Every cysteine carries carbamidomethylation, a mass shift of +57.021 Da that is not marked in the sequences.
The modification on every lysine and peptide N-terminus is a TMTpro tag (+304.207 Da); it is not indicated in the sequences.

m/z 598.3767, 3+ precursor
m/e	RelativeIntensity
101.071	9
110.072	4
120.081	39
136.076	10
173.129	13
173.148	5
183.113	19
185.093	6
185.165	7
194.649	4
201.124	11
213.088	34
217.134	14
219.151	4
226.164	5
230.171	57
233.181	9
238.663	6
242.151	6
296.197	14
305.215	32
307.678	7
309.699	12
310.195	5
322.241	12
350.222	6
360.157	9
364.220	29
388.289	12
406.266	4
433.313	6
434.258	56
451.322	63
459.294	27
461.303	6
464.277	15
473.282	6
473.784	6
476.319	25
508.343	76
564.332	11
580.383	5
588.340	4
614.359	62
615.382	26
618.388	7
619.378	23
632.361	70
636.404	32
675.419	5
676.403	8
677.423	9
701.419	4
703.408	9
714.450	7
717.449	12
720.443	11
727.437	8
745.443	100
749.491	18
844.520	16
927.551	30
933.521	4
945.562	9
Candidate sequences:
1) EPTLVTVLQGK | 99%
Elemental formula: C69[13C]14H143N15[15N]4O23
Matched intensity: 53%
Order not shown by the fragments: P2-T3
Ion assignments:
- y1, 451.322
- y1^2, 226.164
- y2, 508.343
- y3, 636.404
- y4, 749.491
- b1, 434.258
- b3, 632.361
- b4, 745.443
- b5, 844.520
- b6, 945.562
- y1-H2O, 433.313
- y3-H2O, 618.388
- y3-NH3, 619.378
- y3-NH3^2, 310.195
- b4-H2O, 727.437
- b6-H2O, 927.551
- a1, 406.266
- a4, 717.449
- int. VT-CO, 173.129
- int. VT-H2O, 183.113
- int. VT, 201.124
- int. LQ, 242.151
- imm(Q), 101.071
- cleaved tag, 305.215

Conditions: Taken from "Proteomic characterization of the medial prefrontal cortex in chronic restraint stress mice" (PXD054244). In terms of species, the sample is from Mus musculus. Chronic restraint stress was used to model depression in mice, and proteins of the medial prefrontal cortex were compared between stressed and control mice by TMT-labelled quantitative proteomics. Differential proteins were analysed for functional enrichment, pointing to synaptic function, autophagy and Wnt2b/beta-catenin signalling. Digest: trypsin. The measurements were made on Orbitrap Fusion Lumos.